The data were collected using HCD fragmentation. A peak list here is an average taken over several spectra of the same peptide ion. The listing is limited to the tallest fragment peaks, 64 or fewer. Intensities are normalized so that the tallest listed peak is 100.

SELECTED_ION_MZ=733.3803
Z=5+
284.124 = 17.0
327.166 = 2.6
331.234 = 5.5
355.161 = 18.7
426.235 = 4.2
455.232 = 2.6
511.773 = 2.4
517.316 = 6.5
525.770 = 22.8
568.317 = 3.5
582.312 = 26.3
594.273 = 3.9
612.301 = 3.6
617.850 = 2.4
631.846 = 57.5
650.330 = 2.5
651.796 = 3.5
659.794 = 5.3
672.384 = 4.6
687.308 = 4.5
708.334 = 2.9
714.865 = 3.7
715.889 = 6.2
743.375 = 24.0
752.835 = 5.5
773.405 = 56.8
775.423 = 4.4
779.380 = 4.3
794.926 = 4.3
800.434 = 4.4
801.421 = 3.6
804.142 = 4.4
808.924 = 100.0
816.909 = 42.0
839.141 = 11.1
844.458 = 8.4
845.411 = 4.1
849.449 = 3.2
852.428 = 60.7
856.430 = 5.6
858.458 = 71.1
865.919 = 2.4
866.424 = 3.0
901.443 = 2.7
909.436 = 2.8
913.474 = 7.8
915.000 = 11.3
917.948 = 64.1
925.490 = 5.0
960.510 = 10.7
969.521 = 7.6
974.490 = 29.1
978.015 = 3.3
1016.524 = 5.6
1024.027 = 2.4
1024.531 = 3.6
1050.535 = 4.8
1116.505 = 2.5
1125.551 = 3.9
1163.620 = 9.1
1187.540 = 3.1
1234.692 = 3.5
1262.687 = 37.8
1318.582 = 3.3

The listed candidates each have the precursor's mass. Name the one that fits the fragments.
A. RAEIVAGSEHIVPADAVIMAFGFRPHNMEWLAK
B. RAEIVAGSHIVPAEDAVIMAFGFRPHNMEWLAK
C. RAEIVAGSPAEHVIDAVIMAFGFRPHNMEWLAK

The answer is A.

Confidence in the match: high, 99%
Assignments: {"int PAD": 284.124, "y3": 331.234, "int PADA": 355.161, "y4": 517.316, "b10++": 525.770, "b11++": 582.312, "y15+++": 612.301, "b12++": 631.846, "y11++": 714.865, "b14++": 715.889, "y12++": 743.375, "b15++": 773.405, "b16++": 808.924, "y13++": 816.909, "b17-H2O++": 849.449, "y14++": 852.428, "b17++": 858.458, "y15-NH3++": 909.436, "b9": 913.474, "b18++": 915.000, "y15++": 917.948, "y16++": 974.490, "y17++": 1024.027, "y17++ iso1": 1024.531, "b10": 1050.535, "y9": 1125.551, "b11": 1163.620, "a12": 1234.692, "b12": 1262.687}